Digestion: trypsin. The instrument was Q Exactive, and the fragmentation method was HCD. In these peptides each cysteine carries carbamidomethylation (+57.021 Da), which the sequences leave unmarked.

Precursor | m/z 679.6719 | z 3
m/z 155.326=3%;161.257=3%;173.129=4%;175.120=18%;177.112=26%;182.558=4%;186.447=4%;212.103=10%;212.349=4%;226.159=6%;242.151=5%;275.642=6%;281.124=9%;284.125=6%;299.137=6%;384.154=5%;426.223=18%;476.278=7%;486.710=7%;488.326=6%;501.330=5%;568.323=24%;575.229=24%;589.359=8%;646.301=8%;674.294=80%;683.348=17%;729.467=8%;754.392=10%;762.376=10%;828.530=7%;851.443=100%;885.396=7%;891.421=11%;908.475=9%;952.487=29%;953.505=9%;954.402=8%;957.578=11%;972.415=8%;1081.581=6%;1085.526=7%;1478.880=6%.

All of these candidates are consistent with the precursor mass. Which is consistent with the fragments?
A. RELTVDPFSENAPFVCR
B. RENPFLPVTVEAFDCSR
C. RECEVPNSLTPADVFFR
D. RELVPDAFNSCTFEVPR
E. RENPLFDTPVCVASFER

RECEVPNSLTPADVFFR (C). How many b and y ions does each candidate match? 1 for A, 2 for B, 12 for C, 1 for D and 1 for E.

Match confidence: confident
Fragment matches:
175.120,y1
568.323,y4
683.348,y5
754.392,y6
851.443,y7
426.223,y7++
952.487,y8
575.229,b4
674.294,b5
885.396,b7
972.415,b8
486.710,b8++
954.402,b8-H2O
646.301,a5
212.103,internal PN
281.124,internal PNS-H2O
284.125,internal PAD
299.137,internal PNS